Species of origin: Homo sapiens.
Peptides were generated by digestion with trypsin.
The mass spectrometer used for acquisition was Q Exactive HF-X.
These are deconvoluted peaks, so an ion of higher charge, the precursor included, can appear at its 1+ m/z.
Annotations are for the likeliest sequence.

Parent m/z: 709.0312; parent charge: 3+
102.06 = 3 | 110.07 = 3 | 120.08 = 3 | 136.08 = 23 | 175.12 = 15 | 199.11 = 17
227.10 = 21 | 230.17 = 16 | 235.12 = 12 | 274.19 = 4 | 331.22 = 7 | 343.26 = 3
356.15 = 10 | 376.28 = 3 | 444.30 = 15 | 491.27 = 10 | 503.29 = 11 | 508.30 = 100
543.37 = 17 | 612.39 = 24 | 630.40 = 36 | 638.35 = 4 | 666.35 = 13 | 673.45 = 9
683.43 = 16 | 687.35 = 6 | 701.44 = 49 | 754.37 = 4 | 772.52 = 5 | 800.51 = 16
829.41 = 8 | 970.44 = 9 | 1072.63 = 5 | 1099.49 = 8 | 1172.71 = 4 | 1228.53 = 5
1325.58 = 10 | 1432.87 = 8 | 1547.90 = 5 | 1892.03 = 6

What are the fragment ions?
y1+ 175.12
y2+ 274.19
y4+ 508.30
y6+ 754.37
y8+ 970.44
y9+ 1099.49
y10+ 1228.53
y11+ 1325.58
b1+ 331.22
b2+ 444.30
b3+ 543.37
b4+ 630.40
b5+ 701.44
b6+ 800.51
y4-NH3+ 491.27
b4-H2O+ 612.39
b5-H2O+ 683.43
a5+ 673.45
a6+ 772.52
int PE-CO 199.11
int PE 227.10
int PH 235.12
int PEE 356.15
imm(E) 102.06
imm(H) 110.07
intact tag 230.17

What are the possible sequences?
(tmt)-TLVSAVPEESEMDPHVR (99%)

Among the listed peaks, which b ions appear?
b1, b2, b3, b4, b5 and b6.